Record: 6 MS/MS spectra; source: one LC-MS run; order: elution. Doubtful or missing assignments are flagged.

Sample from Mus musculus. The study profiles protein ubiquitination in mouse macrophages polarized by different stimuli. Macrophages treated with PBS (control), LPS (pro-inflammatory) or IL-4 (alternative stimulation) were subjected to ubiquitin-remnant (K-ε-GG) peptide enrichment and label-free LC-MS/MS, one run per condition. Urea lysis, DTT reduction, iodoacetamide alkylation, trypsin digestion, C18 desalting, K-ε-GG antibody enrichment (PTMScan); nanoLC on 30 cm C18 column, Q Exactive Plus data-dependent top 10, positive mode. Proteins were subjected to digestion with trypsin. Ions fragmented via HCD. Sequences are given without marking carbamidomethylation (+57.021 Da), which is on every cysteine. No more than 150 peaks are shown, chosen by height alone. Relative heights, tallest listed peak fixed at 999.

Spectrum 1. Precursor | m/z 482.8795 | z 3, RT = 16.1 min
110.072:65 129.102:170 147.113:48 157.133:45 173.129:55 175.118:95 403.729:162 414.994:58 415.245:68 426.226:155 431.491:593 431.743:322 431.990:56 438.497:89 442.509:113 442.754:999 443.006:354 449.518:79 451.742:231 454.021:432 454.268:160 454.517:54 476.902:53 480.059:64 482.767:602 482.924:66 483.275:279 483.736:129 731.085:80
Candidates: no peptide assigned
Measured neutral mass: 1445.617 Da

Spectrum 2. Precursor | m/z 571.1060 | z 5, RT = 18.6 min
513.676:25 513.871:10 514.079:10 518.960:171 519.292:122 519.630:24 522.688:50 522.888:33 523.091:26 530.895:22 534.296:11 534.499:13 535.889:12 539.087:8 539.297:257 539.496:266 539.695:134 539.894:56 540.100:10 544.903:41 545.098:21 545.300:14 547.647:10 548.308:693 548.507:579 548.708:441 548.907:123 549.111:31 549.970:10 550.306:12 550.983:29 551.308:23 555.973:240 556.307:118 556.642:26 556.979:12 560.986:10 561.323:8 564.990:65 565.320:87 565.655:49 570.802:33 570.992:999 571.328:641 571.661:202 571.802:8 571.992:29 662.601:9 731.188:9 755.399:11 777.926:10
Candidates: no peptide assigned
Measured neutral mass: 2850.494 Da

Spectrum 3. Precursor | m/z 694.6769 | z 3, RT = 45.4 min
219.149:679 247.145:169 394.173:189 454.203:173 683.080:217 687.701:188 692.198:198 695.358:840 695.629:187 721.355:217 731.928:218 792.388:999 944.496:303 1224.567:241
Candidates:
- VFEK(gg)TSSPNSVAVDICSK (0.60)
Measured neutral mass: 2081.009 Da
Fragment ions: 394.173: y3, 721.355: y6, 792.388: y7, 247.145: b2, 219.149: a2

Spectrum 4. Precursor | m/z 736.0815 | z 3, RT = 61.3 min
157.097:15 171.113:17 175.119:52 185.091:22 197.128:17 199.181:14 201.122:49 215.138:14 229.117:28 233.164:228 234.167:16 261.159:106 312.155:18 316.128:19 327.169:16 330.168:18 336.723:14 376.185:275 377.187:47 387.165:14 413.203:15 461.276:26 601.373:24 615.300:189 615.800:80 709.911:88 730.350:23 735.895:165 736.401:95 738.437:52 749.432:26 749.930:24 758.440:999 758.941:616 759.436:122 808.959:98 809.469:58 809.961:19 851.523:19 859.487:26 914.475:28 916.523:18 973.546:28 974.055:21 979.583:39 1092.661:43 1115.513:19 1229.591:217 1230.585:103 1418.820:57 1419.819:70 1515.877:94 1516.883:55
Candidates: no peptide assigned
Measured neutral mass: 2205.223 Da

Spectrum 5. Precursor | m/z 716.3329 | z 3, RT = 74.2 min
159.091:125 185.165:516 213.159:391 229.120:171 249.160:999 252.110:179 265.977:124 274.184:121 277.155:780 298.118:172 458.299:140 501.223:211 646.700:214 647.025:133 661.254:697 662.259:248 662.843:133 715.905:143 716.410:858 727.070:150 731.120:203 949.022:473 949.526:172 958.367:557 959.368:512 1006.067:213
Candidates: no reliable match
Measured neutral mass: 2145.977 Da

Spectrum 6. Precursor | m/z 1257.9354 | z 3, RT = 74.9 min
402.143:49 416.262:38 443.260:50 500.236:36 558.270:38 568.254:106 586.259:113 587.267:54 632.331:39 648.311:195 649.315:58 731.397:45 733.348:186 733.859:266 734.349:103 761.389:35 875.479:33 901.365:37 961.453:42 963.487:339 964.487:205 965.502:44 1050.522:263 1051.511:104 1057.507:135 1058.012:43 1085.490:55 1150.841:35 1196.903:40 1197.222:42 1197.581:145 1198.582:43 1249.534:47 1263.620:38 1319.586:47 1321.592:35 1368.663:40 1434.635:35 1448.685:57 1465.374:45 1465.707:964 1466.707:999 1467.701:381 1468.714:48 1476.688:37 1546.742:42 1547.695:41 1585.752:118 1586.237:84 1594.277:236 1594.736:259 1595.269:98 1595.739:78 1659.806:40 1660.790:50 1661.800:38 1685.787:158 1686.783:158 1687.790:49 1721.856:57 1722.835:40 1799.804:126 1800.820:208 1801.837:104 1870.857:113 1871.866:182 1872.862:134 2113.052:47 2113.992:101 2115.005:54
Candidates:
- ALGPSCPSSEVYANLIK(gg)ANGYPGNFSPSFSELQR (0.90)
Modified residues: a diglycine remnant of ubiquitin on K17; Error: -4.1 ppm; Measured neutral mass: 3770.784 Da
Fragment ions: 416.262: y3, 632.331: y5, 963.487: y8, 1050.522: y9, 1197.581: y10, 1368.663: y12, 1465.707: y13, 733.348: y13++, 1685.787: y15, 1799.804: y16, 1870.857: y17, 2113.052: y18, 586.259: b6, 1085.490: b11, 1319.586: b13, 1546.742: b15, 1659.806: b16, 761.389: y6-H2O, 1448.685: y13-NH3, 568.254: b6-H2O, 558.270: a6, 402.143: internal GPSC, 500.236: internal PSSEV, 587.267: b6 M+1, 964.487: y8 M+1, 1198.582: y10 M+1, 1466.707: y13 M+1, 1467.701: y13 M+2, 1468.714: y13 M+3, 1686.783: y15 M+1, 1687.790: y15 M+2, 1800.820: y16 M+1, 1801.837: y16 M+2, 1871.866: y17 M+1, 1872.862: y17 M+2